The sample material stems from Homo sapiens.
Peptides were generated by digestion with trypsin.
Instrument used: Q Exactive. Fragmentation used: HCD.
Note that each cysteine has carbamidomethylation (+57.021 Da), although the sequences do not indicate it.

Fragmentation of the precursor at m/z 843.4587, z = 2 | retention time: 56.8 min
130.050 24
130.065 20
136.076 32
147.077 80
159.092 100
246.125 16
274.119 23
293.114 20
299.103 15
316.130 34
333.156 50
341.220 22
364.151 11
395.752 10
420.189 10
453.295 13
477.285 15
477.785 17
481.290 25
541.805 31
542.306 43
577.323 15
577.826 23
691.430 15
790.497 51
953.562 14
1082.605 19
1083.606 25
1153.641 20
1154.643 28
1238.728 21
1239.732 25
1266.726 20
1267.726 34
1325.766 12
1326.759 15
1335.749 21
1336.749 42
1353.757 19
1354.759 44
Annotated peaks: y1 at 147.077 | y2 at 333.156 | y3 at 420.189 | b5 at 481.290 | b7 at 691.430 | b8 at 790.497 | b8++ at 395.752 | b9 at 953.562 | b9++ at 477.285 | b10 at 1082.605 | b10++ at 541.805 | b11 at 1153.641 | b11++ at 577.323 | b12 at 1266.726 | b13 at 1353.757 | y1-NH3 at 130.050 | y2-NH3 at 316.130 | b13-H2O at 1335.749 | a5 at 453.295 | a12 at 1238.728 | a13 at 1325.766 | int. SW-CO at 246.125 | int. SW at 274.119 | int. YE at 293.114 | int. YEA at 364.151 | imm(Y) at 136.076 | imm(W) at 159.092 | b9++ isotope at 477.785 | b10 isotope at 1083.606 | b11 isotope at 1154.643 | a12 isotope at 1239.732 | a13 isotope at 1326.759
Call: RPAGVPLVYEALSWQ - 99%
Modified residues: none; Chemical formula: C79H120N20O21; Mass error: +5.4 ppm; Share of listed intensity explained: 77%; Bond coverage: 9 of 14; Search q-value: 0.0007; Taxon: Homo sapiens; Peptide ends: one end was not made by the enzyme